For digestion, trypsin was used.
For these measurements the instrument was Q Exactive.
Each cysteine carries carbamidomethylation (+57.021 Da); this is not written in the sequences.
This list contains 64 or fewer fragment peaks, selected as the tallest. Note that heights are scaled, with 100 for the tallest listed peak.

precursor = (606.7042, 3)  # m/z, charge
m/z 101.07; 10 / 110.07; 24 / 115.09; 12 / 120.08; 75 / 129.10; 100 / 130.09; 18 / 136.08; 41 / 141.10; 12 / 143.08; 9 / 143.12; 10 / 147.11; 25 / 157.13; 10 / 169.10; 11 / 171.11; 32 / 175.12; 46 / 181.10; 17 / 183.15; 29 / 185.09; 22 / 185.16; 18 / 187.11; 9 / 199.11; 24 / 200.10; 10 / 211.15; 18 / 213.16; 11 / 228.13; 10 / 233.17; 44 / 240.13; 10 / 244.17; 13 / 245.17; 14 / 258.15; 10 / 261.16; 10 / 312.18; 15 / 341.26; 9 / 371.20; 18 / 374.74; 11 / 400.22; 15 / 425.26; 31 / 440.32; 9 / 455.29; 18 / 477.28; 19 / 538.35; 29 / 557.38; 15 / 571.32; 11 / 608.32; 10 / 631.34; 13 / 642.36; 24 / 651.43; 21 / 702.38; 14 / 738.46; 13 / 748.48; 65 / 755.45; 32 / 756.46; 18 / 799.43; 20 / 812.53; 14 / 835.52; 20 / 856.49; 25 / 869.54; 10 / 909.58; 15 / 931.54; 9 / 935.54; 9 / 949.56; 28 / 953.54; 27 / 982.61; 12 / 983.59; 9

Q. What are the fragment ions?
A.
175.12: y1+ +R
312.18: y2+ +H
425.26: y3+ +L
538.35: y4+ +I
651.43: y5+ +L
748.48: y6+ +P
374.74: y6++
835.52: y7+ +S
949.56: y8+ +N
341.26: b3+ +KVI
440.32: b4+ +V
756.46: b8+
869.54: b9+ +L
983.59: b10+ +N
261.16: y4-NH3++
211.15: b2-NH3+
738.46: b8-H2O+
240.13: internal VSA-H2O
258.15: internal VSA
110.07: imm H

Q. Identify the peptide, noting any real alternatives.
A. KVIVSAGTLNSPLILHR (0.99)